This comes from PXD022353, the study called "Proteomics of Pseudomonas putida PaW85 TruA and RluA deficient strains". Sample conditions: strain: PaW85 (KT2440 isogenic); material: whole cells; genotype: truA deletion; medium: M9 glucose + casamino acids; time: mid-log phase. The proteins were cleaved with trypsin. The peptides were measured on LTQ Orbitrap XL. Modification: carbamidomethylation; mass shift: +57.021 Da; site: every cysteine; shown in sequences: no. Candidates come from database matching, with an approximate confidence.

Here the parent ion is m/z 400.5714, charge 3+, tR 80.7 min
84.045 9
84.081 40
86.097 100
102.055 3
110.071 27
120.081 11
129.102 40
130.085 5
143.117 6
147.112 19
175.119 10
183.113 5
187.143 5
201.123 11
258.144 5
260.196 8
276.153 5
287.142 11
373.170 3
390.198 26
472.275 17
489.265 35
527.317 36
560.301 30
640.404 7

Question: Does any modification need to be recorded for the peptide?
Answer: No modification to report.

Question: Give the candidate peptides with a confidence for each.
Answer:
  KVLADLAVNEK - 0.99

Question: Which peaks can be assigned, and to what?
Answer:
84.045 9 imm E-H2O
84.081 40 imm K-NH3
86.097 100 imm L/I
102.055 3 imm E
110.071 27 n/a
120.081 11 n/a
129.102 40 y(1)-H2O+
130.085 5 y(1)-NH3+
143.117 6 n/a
147.112 19 y(1)+
175.119 10 n/a
183.113 5 n/a
187.143 5 n/a
201.123 11 n/a
258.144 5 y(2)-H2O+
260.196 8 n/a
276.153 5 y(2)+
287.142 11 n/a
373.170 3 y(3)-NH3+
390.198 26 y(3)+
472.275 17 n/a
489.265 35 y(4)+
527.317 36 b(5)+
560.301 30 y(5)+
640.404 7 b(6)+